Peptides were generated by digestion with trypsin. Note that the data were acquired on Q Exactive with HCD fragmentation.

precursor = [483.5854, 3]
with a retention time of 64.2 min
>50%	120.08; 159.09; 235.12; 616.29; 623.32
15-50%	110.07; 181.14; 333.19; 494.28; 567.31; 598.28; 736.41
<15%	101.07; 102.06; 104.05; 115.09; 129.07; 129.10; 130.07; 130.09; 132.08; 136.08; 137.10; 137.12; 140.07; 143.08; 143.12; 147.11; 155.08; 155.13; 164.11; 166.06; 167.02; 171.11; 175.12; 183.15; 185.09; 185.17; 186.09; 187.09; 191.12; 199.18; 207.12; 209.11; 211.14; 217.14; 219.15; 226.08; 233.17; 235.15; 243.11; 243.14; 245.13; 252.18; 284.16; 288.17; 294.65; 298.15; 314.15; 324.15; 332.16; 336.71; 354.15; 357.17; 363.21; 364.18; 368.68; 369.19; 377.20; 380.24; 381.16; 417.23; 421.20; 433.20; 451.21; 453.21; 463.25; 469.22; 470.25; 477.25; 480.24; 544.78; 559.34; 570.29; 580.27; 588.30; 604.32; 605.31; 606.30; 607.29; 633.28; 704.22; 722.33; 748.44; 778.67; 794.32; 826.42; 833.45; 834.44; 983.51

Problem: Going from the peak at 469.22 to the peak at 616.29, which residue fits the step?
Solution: The residue matching the gap of 147.07 is phenylalanine (F), residue mass 147.07.

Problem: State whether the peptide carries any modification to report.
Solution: Yes, a heavy SILAC label on R12.

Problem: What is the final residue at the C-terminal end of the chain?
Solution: Residue: arginine (R).

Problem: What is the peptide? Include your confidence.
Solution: HPFSFPLENQAR[Label:13C(6)]
How sure: 99%

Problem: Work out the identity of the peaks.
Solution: 101.07: imm(Q) | 102.06: imm(E) | 110.07: imm(H) | 120.08: imm(F) | 164.11: y1-NH3 | 181.14: y1 | 183.15: int. PL-CO | 207.12: a2 | 211.14: int. PL | 235.12: b2 | 235.15: y2-NH3 | 243.11: int. NQ | 243.14: int. LE | 245.13: int. PF | 252.18: y2 | 314.15: int. NQA | 332.16: int. PFS | 357.17: b6²⁺ | 363.21: y3-NH3 | 364.18: b3-H2O | 380.24: y3 | 417.23: y7²⁺ | 451.21: b4-H2O | 469.22: b4 | 477.25: y4-NH3 | 494.28: y4 | 588.30: a5 | 598.28: b5-H2O | 605.31: y5-H2O | 606.30: y5-NH3 | 616.29: b5 | 623.32: y5 | 736.41: y6 | 826.42: b7 | 833.45: y7

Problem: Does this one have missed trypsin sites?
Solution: Count: 0.

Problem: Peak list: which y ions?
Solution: y1, y2, y3, y4, y5, y6 and y7.

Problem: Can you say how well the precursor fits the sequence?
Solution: Calculation gives m/z 483.5841, hence an error of +2.8 ppm.

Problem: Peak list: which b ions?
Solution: b2, b4, b5, b6 and b7.